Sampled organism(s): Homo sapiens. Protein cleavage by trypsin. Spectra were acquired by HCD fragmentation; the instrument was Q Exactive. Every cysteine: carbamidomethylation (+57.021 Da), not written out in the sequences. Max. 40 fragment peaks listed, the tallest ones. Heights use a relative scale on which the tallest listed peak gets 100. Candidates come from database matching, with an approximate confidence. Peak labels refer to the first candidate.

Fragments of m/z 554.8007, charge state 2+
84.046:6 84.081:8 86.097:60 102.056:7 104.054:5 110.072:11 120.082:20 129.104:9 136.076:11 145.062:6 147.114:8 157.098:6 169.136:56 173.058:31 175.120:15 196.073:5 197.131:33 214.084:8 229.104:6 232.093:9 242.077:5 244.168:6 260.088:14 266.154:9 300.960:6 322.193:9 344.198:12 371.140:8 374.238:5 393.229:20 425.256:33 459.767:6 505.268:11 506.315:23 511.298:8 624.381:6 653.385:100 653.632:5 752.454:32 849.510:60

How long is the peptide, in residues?
Residues: 10.

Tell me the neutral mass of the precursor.
Neutral mass = 2 × (m/z − 1.00728) = 1107.587 Da.

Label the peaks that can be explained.
ion	m/z
y1	175.120
y2	322.193
y3	393.229
y4	506.315
y5	653.385
y6	752.454
y7	849.510
y7(2+)	425.256
b2	173.058
b3	260.088
y8-H2O(2+)	459.767
b3-H2O	242.077
a2	145.062
a3	232.093
int(PV-CO)	169.136
int(PV)	197.131
int(PVF)	344.198
Imm-L/I	86.097
Imm-F	120.082

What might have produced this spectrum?
DGSPVFIAFR
P(correct): 99%

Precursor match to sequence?
The m/z calculates to 554.7929, so the error is +14.0 ppm.

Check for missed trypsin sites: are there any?
None were missed.